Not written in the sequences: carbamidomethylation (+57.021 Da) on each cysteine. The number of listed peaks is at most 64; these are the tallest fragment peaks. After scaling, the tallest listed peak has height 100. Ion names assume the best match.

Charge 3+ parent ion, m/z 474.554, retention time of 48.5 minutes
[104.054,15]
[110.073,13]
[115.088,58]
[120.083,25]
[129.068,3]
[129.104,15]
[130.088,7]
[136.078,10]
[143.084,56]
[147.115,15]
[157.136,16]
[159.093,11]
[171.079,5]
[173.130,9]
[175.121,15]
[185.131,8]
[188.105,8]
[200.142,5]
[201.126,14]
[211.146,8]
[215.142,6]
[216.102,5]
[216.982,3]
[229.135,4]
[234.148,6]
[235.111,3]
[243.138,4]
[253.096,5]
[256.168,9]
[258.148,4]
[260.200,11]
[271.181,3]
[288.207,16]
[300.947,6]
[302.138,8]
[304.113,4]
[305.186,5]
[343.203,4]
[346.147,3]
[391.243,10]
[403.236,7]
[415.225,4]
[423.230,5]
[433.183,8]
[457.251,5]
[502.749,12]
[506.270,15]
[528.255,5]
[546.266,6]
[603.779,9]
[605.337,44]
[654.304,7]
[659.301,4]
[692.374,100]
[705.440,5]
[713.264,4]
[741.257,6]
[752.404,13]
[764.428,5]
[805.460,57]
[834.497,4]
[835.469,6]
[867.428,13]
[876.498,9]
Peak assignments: 104.054 = imm. M, 110.073 = imm. H, 120.083 = imm. F, 159.093 = imm. W, 175.121 = y1, 188.105 = a2, 216.102 = b2, 229.135 = y3-NH3 2+, 271.181 = y2-NH3, 288.207 = y2, 502.749 = y7 2+, 603.779 = y9 2+, 605.337 = y4, 654.304 = y10 2+, 752.404 = y5, 867.428 = y6
Shortlist:
1) NTSDHDFMWIR, firm
Theoretical neutral mass: 1420.6194 Da | Explained intensity: 27% | Backbone bonds with an ion: 8 of 10 | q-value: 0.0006 | Protein's organism: Carnobacterium maltaromaticum | Measured neutral mass: 1420.640 Da | Order not fixed by the main ion series: S3-D4, M8-W9
Further peaks fit a co-eluting peptide: AALSVDMLK/2 at m/z 474.27, with 143.084 = b2, 147.115 = y1, 256.168 = b3, 260.200 = y2, 343.203 = b4, 391.243 = y3, 506.270 = y4, 692.374 = y6, 805.460 = y7, 876.498 = y8

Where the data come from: Experimental condition: material: bacterial cells; medium: meat simulation medium; time: exponential growth phase. The sample was digested using trypsin. The instrument in this experiment was Q Exactive HF-X; ions were fragmented by HCD.